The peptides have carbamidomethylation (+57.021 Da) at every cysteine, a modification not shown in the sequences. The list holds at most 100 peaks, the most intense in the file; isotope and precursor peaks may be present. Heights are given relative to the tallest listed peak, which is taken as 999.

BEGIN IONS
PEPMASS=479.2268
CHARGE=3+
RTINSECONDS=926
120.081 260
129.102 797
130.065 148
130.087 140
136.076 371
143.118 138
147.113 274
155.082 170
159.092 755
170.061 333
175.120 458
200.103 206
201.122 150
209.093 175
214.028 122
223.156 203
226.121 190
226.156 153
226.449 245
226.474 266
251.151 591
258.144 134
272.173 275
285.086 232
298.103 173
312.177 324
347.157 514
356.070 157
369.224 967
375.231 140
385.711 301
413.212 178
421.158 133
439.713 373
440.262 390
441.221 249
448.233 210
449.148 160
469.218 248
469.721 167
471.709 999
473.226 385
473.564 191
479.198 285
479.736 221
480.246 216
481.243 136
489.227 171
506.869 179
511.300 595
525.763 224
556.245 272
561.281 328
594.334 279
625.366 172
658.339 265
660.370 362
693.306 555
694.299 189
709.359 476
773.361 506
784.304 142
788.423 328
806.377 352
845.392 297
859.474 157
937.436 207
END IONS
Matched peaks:
175.120,y1
312.177,y2
441.221,y3
556.245,y4
693.306,y5
347.157,y5++
806.377,y6
937.436,y7
469.218,y7++
525.763,y8++
561.281,y9++
298.103,b3-NH3
481.243,b5-H2O
489.227,b9-H2O++
473.226,precursor-H2O+++
469.721,y7++ iso1
473.564,precursor-H2O+++ iso1
Potential peptides:
1. QDAAIMLHDEHR (prob. 90%)
Mods: none | Bond coverage: 9 of 11 | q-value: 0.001 | Residues the ladder does not order: Q1-A3

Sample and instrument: Recorded for this sample: organism: Mycobacterium smegmatis; material: cell lysate immunoprecipitate; treatment: anti-FLAG pull-down; time: 12 h growth. Digestion enzyme: trypsin. The fragmentation method was HCD, and the measurements were made on orbitrap.